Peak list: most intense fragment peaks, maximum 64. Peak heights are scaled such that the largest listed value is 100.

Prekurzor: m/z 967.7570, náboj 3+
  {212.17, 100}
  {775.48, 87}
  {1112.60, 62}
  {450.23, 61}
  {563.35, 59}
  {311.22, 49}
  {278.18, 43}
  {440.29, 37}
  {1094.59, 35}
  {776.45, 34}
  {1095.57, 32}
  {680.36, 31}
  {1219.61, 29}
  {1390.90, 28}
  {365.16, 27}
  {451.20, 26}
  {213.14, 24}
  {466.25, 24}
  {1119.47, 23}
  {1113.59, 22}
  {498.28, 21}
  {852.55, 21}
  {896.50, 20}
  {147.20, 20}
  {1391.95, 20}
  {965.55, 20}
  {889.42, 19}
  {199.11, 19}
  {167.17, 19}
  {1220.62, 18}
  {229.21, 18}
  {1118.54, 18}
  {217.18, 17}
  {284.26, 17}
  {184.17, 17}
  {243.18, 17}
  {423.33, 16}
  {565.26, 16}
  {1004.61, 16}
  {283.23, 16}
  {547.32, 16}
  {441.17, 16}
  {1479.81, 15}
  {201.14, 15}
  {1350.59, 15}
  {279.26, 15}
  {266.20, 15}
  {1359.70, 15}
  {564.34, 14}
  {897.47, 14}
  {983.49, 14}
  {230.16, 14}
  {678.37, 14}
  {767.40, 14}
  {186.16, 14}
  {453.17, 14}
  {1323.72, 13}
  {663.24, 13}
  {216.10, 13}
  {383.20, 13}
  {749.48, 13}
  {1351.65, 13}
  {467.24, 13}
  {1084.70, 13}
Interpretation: INHTVDSESEPNVEMTNDNPDIGDMK, 99%
PTMs: none
Formula: C117H185N33O49S2
Monoisotopic mass: 2900.2440 Da
Precursor mass error: +1.8 ppm
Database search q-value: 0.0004
Protein's organism: Apis mellifera
Interpreted peaks: y1 (147.20), y2 (278.18), y4 (450.23), y5 (563.35), y6 (678.37), y7 (775.48), y8 (889.42), y9 (1004.61), y10 (1118.54), y11 (1219.61), y12 (1350.59), y13 (1479.81), b3 (365.16), b4 (466.25), b5 (565.26), b5++ (283.23), b6 (680.36), b7 (767.40), b8 (896.50), b9 (983.49), b12 (1323.72), b5-H2O (547.32), b7-H2O (749.48), b9-H2O (965.55), b10-H2O (1094.59), b20++ or b10 (1112.60), y5 isotope (564.34), b8 isotope (897.47), y11 isotope (1220.62), y12 isotope (1351.65)

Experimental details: Sample: Apis mellifera. Sample conditions: material: hemocytes; extract: cell-surface tryptic shaving peptides. Proteins were proteolysed with trypsin. MS2 spectra: HCD, acquired on Orbitrap Exploris 240. Fragment m/z values are accurate only to about 0.5.